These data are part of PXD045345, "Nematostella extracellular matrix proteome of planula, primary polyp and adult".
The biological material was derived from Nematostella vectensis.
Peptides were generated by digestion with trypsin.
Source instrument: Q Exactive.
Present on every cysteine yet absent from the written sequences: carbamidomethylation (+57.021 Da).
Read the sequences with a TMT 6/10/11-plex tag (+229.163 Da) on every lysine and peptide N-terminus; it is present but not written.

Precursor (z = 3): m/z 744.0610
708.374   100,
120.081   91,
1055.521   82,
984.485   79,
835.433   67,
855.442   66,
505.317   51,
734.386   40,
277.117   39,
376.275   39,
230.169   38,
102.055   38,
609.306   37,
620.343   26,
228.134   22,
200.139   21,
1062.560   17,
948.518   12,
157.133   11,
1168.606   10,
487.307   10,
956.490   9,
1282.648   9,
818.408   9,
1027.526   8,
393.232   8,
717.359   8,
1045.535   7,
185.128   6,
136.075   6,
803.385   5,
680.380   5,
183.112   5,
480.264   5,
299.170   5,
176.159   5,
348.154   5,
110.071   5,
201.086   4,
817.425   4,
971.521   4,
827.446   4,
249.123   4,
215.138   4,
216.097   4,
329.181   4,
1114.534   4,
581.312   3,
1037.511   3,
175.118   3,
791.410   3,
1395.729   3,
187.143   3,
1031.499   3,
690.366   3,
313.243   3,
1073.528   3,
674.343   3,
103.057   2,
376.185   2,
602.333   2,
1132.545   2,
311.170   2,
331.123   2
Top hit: YSEVFEAINITNDEK (prob. 99%)
Modified residues: only the fixed ones | Molecular formula: C94[13C]8H158N20[15N]2O33 | Mass error: +1.8 ppm | Backbone bonds with an ion: 14 of 14 | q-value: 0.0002 | From protein: non-specific serine/threonine protein kinase (NEMVEDRAFT_v1g166091, A7S3V6) | Order not shown by the fragments: none
Assignments:
708.374,b4
120.081,immonium F
1055.521,b7
984.485,b6
835.433,y5
855.442,b5
505.317,y2
734.386,y4
277.117,internal-FE
376.275,y1
230.169,tag ion
102.055,immonium E
609.306,b3
620.343,y3
228.134,internal-IN
200.139,internal-IN-CO
1062.560,y7
948.518,y6
157.133,internal-AI-CO
1168.606,b8
487.307,y2-H2O
956.490,a6
1282.648,b9
818.408,y5-NH3
1027.526,a7
393.232,b1
717.359,y4-NH3
1045.535,y7-NH3
185.128,internal-AI
136.075,immonium Y
680.380,a4
480.264,b2
299.170,internal-AIN
348.154,internal-FEA
201.086,internal-EA
817.425,y5-H2O
827.446,a5
249.123,internal-FE-CO
215.138,internal-IT
216.097,internal-TN
329.181,internal-NIT
581.312,a3
1037.511,b7-H2O
1395.729,b10
187.143,internal-IT-CO
690.366,b4-H2O
103.057,immonium E M+1
376.185,internal-EVF
602.333,y3-H2O
311.170,internal-NIT-H2O
331.123,internal-TND